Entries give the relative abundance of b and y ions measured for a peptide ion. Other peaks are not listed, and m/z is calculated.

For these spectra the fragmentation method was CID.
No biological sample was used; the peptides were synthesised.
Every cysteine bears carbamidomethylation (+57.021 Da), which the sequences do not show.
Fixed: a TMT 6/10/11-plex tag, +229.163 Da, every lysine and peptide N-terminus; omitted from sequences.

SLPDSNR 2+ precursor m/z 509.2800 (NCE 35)
(175.119,7) = y1+
(289.162,2) = y2+
(317.202,7) = b1+
(376.194,89) = y3+
(430.286,21) = b2+
(491.221,26) = y4+
(527.339,2) = b3+
(588.274,10) = y5+
(642.366,100) = b4+
(701.358,5) = y6+
(729.398,5) = b5+
(843.441,9) = b6+

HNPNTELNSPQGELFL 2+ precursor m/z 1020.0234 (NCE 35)
(367.229,4) = b1+
(481.272,16) = b2+
(575.296,1) = b8++
(578.325,2) = b3+
(618.812,6) = b9++
(692.368,7) = b4+
(706.377,1) = y6+
(731.368,14) = b11++
(759.879,5) = b12++
(793.415,8) = b5+
(803.430,27) = y7+
(824.400,100) = b13++
(890.462,11) = y8+
(922.458,18) = b6+
(1004.505,4) = y9+
(1035.542,13) = b7+
(1117.589,2) = y10+
(1149.585,22) = b8+
(1236.617,22) = b9+
(1246.631,2) = y11+
(1461.722,2) = y13+
(1558.775,2) = y14+

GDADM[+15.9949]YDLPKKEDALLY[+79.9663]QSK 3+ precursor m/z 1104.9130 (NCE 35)
(376.276,8) = y1+
(402.219,10) = b2+
(463.308,5) = y2+
(473.256,8) = b3+
(474.244,3) = y5++
(588.283,35) = b4+
(591.366,5) = y3+
(688.339,4) = y9++
(735.318,2) = b5+
(790.905,3) = b10++
(834.396,12) = y4+
(866.968,9) = y10++
(898.381,6) = b6+
(947.480,18) = y5+
(969.534,7) = b11++
(1013.408,64) = b7+
(1034.055,24) = b12++
(1045.597,36) = y11++
(1060.564,62) = y6+
(1091.569,32) = b13++
(1094.123,9) = y12++
(1126.492,12) = b8+
(1131.601,70) = y7+
(1150.665,100) = y13++
(1183.630,13) = b15++
(1208.179,6) = y14++
(1223.545,2) = b9+
(1240.172,7) = b16++
(1246.628,11) = y8+
(1289.710,4) = y15++
(1361.686,4) = b17++
(1363.228,25) = y16++
(1375.671,8) = y9+
(1420.742,4) = y17++
(1425.716,5) = b18++
(1456.260,16) = y18++
(1469.232,2) = b19++
(1513.774,5) = y19++
(1580.803,4) = b10+
(1732.929,2) = y10+

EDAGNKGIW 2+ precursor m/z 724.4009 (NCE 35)
(359.213,9) = b1+
(474.240,47) = b2+
(487.785,1) = y7++
(537.303,10) = b6++
(545.277,7) = b3+
(565.814,28) = b7++
(602.298,3) = b4+
(622.356,100) = b8++
(716.341,20) = b5+
(732.461,3) = y4+
(846.503,2) = y5+
(903.525,9) = y6+
(974.562,36) = y7+
(1073.599,2) = b6+
(1089.589,10) = y8+

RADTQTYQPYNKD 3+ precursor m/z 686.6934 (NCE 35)
(286.671,13) = b3++
(401.224,3) = b5++
(433.234,15) = y5++
(451.748,7) = b6++
(457.308,1) = b2+
(491.303,6) = y2+
(497.264,2) = y6++
(533.280,17) = b7++
(572.335,7) = b3+
(578.795,1) = y7++
(597.309,100) = b8++
(605.346,12) = y3+
(629.319,2) = y8++
(645.836,3) = b9++
(673.383,2) = b4+
(727.367,6) = b10++
(768.409,8) = y4+
(784.389,5) = b11++
(801.442,2) = b5+
(865.462,49) = y5+
(902.489,2) = b6+
(993.520,2) = y6+
(1065.553,4) = b7+
(1193.611,6) = b8+

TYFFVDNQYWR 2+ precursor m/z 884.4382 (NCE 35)
(331.218,6) = b1+
(361.198,3) = y2+
(490.733,1) = y7++
(494.281,9) = b2+
(524.262,3) = y3+
(641.350,18) = b3+
(652.320,4) = y4+
(719.333,4) = y10++
(766.363,100) = y5+
(788.418,24) = b4+
(887.486,4) = b5+
(980.458,11) = y7+
(1002.513,78) = b6+
(1116.556,4) = b7+
(1127.527,15) = y8+
(1244.615,7) = b8+
(1274.595,14) = y9+
(1407.678,12) = b9+
(1437.659,13) = y10+
(1593.758,5) = b10+

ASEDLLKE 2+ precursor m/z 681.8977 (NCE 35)
(301.207,10) = b1+
(388.239,6) = b2+
(488.282,2) = y6++
(505.318,25) = y2+
(517.282,23) = b3+
(531.798,5) = y7++
(608.371,65) = b7++
(618.402,21) = y3+
(632.309,100) = b4+
(731.486,68) = y4+
(745.393,18) = b5+
(846.513,19) = y5+
(858.477,19) = b6+
(975.556,8) = y6+
(1062.588,25) = y7+

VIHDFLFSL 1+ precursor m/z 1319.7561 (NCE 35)
(442.323,9) = b2+
(579.382,13) = b3+
(626.355,5) = y5+
(694.409,60) = b4+
(741.382,2) = y6+
(841.477,52) = b5+
(878.441,14) = y7+
(954.561,89) = b6+
(991.525,11) = y8+
(1101.629,100) = b7+
(1188.661,42) = b8+

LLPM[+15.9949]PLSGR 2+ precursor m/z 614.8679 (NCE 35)
(175.119,2) = y1+
(232.140,2) = y2+
(319.172,3) = y3+
(343.254,59) = b1+
(387.202,2) = y7++
(443.744,2) = y8++
(456.338,100) = b2+
(529.309,9) = y5+
(553.391,3) = b3+
(676.345,1) = y6+
(700.427,18) = b4+
(773.397,62) = y7+
(886.482,26) = y8+
(910.563,6) = b6+
(997.595,2) = b7+
(1054.617,5) = b8+

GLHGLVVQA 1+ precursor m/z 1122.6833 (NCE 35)
(400.276,6) = b2+
(537.335,20) = b3+
(594.356,21) = b4+
(707.440,61) = b5+
(723.415,10) = y7+
(806.509,100) = b6+
(836.499,2) = y8+
(905.577,89) = b7+
(1033.636,75) = b8+

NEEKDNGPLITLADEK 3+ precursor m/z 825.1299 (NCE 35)
(344.213,4) = b1+
(346.195,1) = y4++
(376.276,21) = y1+
(473.256,25) = b2+
(480.282,5) = b4++
(505.318,49) = y2+
(537.795,55) = b5++
(594.817,14) = b6++
(602.298,14) = b3+
(614.871,5) = y9++
(620.345,29) = y3+
(623.327,27) = b7++
(643.382,1) = y10++
(671.854,15) = b8++
(691.382,44) = y4+
(700.403,6) = y11++
(728.396,100) = b9++
(757.917,3) = y12++
(784.938,98) = b10++
(804.466,39) = y5+
(835.462,22) = b11++
(892.004,23) = b12++
(905.514,60) = y6+
(927.522,27) = b13++
(936.546,22) = y13++
(959.556,6) = b4+
(985.036,67) = b14++
(1001.067,19) = y14++
(1018.598,18) = y7+
(1049.557,15) = b15++
(1065.588,6) = y15++
(1074.583,10) = b5+
(1131.682,4) = y8+
(1188.626,3) = b6+
(1228.735,7) = y9+
(1245.648,4) = b7+
(1285.756,6) = y10+
(1399.799,17) = y11+
(1455.784,2) = b9+
(1568.868,2) = b10+

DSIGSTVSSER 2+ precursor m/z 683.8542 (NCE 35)
(304.162,3) = y2+
(345.197,49) = b1+
(391.194,5) = y3+
(432.229,38) = b2+
(478.226,11) = y4+
(545.313,30) = b3+
(577.294,10) = y5+
(602.335,23) = b4+
(678.342,3) = y6+
(689.367,11) = b5+
(765.374,13) = y7+
(790.414,36) = b6+
(822.395,73) = y8+
(889.483,43) = b7+
(935.479,30) = y9+
(976.515,27) = b8+
(1022.511,100) = y10+
(1063.547,11) = b9+
(1192.589,47) = b10+